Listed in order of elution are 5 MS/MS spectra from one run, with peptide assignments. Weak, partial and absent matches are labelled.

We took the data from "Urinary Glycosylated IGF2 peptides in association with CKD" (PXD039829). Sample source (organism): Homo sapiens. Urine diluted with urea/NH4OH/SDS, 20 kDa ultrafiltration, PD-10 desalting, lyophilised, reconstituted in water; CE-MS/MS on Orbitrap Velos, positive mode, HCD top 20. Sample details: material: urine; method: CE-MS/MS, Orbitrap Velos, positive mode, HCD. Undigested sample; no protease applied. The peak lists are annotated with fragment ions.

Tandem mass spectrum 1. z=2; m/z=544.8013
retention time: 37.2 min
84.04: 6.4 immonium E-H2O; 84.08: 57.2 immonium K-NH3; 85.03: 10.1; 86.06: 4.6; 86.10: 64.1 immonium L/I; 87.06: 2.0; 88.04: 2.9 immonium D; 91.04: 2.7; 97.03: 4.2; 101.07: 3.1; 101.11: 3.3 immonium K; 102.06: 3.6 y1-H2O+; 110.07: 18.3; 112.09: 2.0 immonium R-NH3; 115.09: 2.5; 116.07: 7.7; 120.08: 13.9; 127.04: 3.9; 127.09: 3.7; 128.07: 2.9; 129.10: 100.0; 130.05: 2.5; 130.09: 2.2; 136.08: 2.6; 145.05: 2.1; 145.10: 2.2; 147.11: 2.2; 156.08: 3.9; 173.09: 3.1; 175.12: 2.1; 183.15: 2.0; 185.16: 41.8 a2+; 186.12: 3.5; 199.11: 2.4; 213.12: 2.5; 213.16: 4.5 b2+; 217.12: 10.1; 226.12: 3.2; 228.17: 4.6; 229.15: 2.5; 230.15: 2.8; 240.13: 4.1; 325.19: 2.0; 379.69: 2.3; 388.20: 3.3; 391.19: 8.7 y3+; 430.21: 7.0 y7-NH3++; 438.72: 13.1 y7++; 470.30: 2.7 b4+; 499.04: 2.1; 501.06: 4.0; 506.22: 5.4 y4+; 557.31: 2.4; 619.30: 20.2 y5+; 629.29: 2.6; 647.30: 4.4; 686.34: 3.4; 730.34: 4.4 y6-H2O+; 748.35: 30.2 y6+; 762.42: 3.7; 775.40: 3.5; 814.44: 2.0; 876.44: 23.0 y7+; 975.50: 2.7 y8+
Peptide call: LVKELDRDT
Certainty: 98%
Monoisotopic mass: 1087.5873 Da
Bond coverage: 6 of 8
Species: Homo sapiens
Order taken from the database: R7-T9

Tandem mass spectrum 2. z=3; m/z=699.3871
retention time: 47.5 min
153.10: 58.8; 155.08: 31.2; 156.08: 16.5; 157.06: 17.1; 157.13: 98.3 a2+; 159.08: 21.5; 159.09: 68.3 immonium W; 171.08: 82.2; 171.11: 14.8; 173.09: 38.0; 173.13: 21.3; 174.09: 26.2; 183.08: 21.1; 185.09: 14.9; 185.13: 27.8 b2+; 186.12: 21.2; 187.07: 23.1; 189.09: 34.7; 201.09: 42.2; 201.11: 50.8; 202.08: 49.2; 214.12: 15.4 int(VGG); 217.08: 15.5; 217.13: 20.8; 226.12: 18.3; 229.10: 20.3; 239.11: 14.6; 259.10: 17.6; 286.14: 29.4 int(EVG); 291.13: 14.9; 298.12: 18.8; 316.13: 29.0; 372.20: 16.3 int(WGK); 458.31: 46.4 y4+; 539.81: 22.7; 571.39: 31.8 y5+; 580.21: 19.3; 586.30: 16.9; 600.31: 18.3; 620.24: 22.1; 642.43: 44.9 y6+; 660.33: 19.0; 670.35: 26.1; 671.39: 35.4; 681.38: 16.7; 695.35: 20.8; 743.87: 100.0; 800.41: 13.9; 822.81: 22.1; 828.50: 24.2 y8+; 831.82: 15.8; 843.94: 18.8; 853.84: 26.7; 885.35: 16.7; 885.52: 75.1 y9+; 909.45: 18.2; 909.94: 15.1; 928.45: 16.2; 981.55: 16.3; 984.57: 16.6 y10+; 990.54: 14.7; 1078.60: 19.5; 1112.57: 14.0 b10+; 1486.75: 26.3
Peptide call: ALWGKVNVDEVGGEALGRLL
Certainty: 90%
Monoisotopic mass: 2095.1426 Da
Bond coverage: 7 of 19
Species: Homo sapiens
Order taken from the database: A1-L2, W3-E10, G13-E14, G17-L20

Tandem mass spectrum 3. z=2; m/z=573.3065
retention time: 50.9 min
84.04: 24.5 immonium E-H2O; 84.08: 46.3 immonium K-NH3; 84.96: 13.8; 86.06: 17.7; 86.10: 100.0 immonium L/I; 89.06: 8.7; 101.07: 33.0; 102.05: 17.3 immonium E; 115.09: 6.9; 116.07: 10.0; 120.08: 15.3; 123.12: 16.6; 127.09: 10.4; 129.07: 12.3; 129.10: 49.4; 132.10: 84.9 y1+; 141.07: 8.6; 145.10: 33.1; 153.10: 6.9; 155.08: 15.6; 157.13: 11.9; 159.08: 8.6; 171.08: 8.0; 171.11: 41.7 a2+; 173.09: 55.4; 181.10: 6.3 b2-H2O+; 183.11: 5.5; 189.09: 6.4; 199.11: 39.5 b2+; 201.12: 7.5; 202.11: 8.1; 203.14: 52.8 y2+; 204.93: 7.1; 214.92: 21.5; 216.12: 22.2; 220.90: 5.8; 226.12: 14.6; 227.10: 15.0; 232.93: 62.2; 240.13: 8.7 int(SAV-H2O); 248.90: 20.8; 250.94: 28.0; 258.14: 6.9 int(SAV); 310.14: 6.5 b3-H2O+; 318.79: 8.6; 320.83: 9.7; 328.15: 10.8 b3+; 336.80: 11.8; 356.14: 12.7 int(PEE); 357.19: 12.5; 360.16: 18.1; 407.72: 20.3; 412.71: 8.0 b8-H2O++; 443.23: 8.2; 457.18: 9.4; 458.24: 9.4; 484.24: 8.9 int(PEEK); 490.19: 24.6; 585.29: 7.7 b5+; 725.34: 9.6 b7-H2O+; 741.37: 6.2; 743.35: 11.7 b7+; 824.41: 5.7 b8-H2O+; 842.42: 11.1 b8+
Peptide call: TPEEKSAVTAL
Certainty: 98%
Monoisotopic mass: 1144.5976 Da
Bond coverage: 7 of 10
Species: Homo sapiens
Order taken from the database: T1-P2, E4-K5, S6-A7

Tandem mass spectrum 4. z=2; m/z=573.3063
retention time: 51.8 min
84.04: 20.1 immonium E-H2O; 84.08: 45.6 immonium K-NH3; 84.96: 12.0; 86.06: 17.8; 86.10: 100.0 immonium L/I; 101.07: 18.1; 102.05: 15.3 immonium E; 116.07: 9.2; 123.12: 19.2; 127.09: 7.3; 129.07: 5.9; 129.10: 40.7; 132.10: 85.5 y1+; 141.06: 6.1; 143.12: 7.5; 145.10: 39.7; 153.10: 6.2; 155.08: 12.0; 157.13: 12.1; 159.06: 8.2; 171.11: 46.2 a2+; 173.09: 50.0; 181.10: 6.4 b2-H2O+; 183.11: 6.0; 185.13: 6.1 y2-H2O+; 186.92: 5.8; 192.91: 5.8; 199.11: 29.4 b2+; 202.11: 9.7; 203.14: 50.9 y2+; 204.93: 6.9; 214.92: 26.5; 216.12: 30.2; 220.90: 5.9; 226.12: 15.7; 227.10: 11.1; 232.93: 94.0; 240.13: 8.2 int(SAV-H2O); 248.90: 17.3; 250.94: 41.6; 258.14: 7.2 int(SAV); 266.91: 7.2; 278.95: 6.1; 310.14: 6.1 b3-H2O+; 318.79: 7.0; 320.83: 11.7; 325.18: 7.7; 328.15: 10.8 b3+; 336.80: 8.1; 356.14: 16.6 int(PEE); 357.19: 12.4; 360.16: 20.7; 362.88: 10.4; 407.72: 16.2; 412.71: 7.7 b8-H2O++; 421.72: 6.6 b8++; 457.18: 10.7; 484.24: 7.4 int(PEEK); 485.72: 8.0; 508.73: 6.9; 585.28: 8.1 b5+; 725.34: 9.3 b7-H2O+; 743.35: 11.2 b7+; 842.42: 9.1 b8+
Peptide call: TPEEKSAVTAL
Certainty: 95%
Monoisotopic mass: 1144.5976 Da
Bond coverage: 7 of 10
Species: Homo sapiens
Order taken from the database: T1-P2, E4-K5, S6-A7

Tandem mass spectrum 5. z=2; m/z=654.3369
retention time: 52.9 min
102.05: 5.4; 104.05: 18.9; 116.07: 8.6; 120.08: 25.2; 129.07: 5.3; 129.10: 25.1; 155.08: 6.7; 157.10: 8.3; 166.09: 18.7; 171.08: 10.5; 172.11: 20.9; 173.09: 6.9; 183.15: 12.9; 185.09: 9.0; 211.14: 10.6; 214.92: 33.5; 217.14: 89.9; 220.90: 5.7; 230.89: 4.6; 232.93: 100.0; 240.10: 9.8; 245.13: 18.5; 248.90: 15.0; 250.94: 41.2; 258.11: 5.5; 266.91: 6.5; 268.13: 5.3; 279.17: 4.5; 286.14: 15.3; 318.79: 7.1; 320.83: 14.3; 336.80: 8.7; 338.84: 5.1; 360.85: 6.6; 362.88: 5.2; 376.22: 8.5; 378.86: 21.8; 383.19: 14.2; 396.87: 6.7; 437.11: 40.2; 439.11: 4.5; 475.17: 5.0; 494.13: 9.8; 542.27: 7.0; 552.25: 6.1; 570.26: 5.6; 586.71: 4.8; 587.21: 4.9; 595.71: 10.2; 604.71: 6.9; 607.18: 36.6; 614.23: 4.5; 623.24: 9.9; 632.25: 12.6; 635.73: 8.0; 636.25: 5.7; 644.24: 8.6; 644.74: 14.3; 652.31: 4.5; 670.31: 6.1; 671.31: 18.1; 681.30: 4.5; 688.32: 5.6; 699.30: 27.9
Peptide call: not identified